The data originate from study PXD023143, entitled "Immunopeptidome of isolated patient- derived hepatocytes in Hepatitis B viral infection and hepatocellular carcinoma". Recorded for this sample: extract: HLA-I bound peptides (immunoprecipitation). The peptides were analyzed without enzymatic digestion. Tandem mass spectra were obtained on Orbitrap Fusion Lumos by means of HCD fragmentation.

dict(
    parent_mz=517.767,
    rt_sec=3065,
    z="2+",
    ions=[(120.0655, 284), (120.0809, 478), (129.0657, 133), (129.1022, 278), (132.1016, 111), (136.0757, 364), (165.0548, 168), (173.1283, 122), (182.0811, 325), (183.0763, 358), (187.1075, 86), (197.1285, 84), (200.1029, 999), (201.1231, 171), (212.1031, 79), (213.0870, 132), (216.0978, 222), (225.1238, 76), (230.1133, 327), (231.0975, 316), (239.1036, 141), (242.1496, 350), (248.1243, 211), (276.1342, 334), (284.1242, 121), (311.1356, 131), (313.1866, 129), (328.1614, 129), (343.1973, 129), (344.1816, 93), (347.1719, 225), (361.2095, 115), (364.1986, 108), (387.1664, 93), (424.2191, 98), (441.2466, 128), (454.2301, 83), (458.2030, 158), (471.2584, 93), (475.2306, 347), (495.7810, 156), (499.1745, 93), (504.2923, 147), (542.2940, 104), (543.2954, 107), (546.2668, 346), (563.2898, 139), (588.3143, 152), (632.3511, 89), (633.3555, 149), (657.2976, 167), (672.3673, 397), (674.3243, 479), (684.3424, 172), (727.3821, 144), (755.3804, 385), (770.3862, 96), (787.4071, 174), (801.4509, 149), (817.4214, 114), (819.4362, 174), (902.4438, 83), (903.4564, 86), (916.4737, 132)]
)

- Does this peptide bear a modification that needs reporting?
  No modifications to list.

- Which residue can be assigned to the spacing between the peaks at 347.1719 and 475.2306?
  With a residue mass of 128.0586, glutamine (Q) matches the gap of 128.0587.

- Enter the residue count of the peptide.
  The peptide is 9 residues long.

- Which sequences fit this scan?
  1. AQFQAQLQT (confidence 0.99)

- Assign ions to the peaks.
  m/z 120.0655: y1
m/z 120.0809: immonium F
m/z 183.0763: b2-NH3
m/z 200.1029: b2
m/z 230.1133: y2-H2O
m/z 231.0975: y2-NH3
m/z 242.1496: int(QL)
m/z 248.1243: y2
m/z 276.1342: int(QF)
m/z 313.1866: int(AQL)
m/z 328.1614: int(QAQ)
m/z 343.1973: y3-H2O
m/z 344.1816: y3-NH3
m/z 347.1719: b3
m/z 361.2095: y3
m/z 441.2466: int(QAQL)
m/z 458.2030: b4-NH3
m/z 471.2584: y4-H2O
m/z 475.2306: b4
m/z 542.2940: y5-H2O
m/z 546.2668: b5
m/z 657.2976: b6-NH3
m/z 674.3243: b6
m/z 770.3862: b7-NH3
m/z 787.4071: b7
m/z 817.4214: y7-H2O

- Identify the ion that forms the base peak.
  The peak at m/z 200.1029 comes from b2, that is, the first 2 residues (AQ), charge 1+.

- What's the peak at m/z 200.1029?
  The signal at m/z 200.1029 corresponds to b2, namely the first 2 residues (AQ), charge 1+.